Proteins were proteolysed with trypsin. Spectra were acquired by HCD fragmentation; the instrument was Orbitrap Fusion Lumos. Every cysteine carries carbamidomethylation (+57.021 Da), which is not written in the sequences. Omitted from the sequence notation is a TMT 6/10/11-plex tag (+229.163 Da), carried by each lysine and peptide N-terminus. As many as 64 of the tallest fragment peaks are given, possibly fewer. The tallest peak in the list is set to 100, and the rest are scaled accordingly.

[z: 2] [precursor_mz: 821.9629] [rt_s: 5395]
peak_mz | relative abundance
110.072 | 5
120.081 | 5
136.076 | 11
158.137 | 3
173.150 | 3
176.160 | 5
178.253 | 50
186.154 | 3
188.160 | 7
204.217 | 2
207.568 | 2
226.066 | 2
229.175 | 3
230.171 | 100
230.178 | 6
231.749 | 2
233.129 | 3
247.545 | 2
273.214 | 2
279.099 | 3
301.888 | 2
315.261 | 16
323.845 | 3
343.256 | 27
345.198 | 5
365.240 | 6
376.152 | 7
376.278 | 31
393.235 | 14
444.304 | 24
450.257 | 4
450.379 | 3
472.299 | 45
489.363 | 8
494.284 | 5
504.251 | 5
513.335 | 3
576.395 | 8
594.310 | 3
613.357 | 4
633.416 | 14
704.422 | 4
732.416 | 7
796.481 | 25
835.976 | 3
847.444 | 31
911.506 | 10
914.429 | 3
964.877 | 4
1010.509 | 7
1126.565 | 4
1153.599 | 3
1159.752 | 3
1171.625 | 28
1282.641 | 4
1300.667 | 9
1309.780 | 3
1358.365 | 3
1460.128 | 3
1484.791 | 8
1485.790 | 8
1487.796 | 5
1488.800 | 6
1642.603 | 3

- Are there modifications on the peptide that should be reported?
  Modifications to report: none.

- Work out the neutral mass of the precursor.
  First m/z − 1.00728, then × 2: 1641.911 Da.

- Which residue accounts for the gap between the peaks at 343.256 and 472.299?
  The residue mass of glutamate (E) is 129.043, which matches the gap of 129.043.

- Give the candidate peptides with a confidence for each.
  LEPYDYGSLK
Reliability: confident, 99%

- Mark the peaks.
  376.28: y1
489.36: y2
576.40: y3
633.42: y4
796.48: y5
911.51: y6
1171.63: y8
1300.67: y9
343.26: b1
472.30: b2
732.42: b4
847.44: b5
1010.51: b6
315.26: a1
444.30: a2
704.42: a4
279.10: internal YD
376.15: internal PYD
136.08: immonium Y
230.17: intact tag

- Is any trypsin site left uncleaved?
  It has none.

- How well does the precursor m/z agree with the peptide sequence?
  By calculation the m/z is 821.9583, which means an error of +5.6 ppm.